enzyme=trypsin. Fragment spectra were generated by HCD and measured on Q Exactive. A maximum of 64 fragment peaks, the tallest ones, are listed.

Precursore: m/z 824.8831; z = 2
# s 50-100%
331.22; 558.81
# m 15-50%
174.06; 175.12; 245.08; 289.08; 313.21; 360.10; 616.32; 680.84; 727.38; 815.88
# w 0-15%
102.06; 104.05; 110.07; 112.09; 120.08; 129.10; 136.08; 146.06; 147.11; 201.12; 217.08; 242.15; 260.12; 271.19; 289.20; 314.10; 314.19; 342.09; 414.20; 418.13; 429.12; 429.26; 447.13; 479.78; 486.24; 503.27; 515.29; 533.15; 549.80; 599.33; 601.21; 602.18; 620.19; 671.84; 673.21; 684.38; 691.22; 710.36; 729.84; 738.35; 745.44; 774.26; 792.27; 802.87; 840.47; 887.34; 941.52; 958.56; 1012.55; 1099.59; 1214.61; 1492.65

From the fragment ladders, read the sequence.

A precursor at m/z 824.8831 with charge 2+ means a neutral mass of 1647.752 Da.

y series, C-terminal residue first, counted from water plus a proton (19.018):
y1 175.12: +156.10 = R
y2 331.22: +156.10 = R
y4 503.27: +172.05 = a gap, perhaps D + G
The gap from the last y ion to the whole peptide (MH+) is 1145.49, which corresponds to an unresolved gap

b ladder, starting at 1.007 for a proton, read from the N-terminus:
b1 174.06: +173.05 = M with the terminal +42.01
b2 289.08: +115.02 = D
b3 418.13: +129.05 = E
b4 533.15: +115.02 = D
b5 620.19: +87.04 = S
b6 691.22: +71.03 = A
b7 792.27: +101.05 = T

From b 792.27, y 503.27 and the neutral mass: 354.23 = an unresolved gap

These singly charged ions give only part of the sequence: [+42.0106]-MDEDSAT[354.23 Da][172.05 Da]RR.

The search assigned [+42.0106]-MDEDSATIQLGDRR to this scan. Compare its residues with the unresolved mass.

IQL weighs 354.227, for the gap of 354.23.
GD weighs 172.048, for the gap of 172.05.
Its calculated mass is 1647.752 Da, and the precursor gives 1647.752.

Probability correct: 99%
Fragment assignments: y(10)++ 558.81, y(2)+ 331.22, y(12)++ 680.84, y(1)+ 175.12, int(DED) 360.10, int(DE) 245.08, b(2)+ 289.08, b(1)+ 174.06, y(6)-NH3+ 727.38, prec-H2O++ 815.88, y(11)++ 616.32, y(2)-H2O+ 313.21, b(7)-H2O+ 774.26, y(4)-NH3+ 486.24, b(5)+ 620.19, y(5)-NH3+ 599.33, y(8)-NH3+ 941.52, b(6)-H2O+ 673.21, a(1)+ 146.06, imm. R-NH3 112.09, b(5)-H2O+ 602.18, y(7)-NH3+ 840.47, b(4)+ 533.15, b(3)+ 418.13, y(2)-NH3+ 314.19, b(8)-H2O+ 887.34, y(10)-NH3+ 1099.59, b(7)+ 792.27, y(9)++ 515.29, y(13)++ 738.35, y(12)-H2O++ 671.84, imm. M 104.05, y(10)-H2O++ 549.80, y(9)-NH3+ 1012.55, y(8)++ 479.78, y(11)-NH3+ 1214.61, int(DE-CO) 217.08, imm. E 102.06, int(QLGD) 414.20, int(IQ) 242.15, int(DED-H2O) 342.09, int(DEDS) 447.13, int(SAT) 260.12, b(6)+ 691.22, y(13)-NH3++ 729.84, y(4)+ 503.27